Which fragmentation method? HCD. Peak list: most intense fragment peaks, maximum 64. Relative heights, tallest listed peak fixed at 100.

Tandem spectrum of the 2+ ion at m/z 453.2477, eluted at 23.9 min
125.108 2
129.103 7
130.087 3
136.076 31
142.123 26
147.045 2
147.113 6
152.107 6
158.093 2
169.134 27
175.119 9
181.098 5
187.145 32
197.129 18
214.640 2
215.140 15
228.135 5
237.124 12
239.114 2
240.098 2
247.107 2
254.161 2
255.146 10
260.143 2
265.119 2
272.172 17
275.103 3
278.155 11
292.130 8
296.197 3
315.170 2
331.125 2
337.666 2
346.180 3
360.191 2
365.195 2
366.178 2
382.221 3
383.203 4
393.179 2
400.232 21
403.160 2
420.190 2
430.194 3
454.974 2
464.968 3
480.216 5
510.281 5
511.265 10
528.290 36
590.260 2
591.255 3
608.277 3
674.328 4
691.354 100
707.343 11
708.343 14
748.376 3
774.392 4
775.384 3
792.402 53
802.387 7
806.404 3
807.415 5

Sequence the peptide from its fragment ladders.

At charge 2+, a precursor m/z of 453.2477 gives a neutral mass of 904.481 Da.

Here is the y series, read from the C-terminus and starting from water plus a proton (19.018):
y1 175.119: +156.101 = R
y2 272.172: +97.053 = P
y3 400.232: +128.060 = Q
y4 528.290: +128.058 = Q
y5 691.354: +163.064 = Y
y6 792.402: +101.048 = T
Whole peptide (MH+) minus the last y ion: 113.09 = L/I

Result: ITYQQPR, 904.477 Da (calculated). These steps cannot tell L from I.

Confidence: firm
Labelled peaks: 136.076 Y immonium; 158.093 y1-NH3; 175.119 y1; 187.145 a2; 197.129 b2-H2O; 215.140 b2; 237.124 int TY-CO; 247.107 int TY-H2O; 254.161 y2-H2O; 255.146 y2-NH3; 265.119 int TY; 272.172 y2; 292.130 int YQ; 337.666 y5-NH3++; 346.180 y5++; 360.191 b3-H2O; 382.221 y3-H2O; 383.203 y3-NH3; 393.179 int TYQ; 400.232 y3; 420.190 int YQQ; 510.281 y4-H2O; 511.265 y4-NH3; 528.290 y4; 674.328 y5-NH3; 691.354 y5; 774.392 y6-H2O; 792.402 y6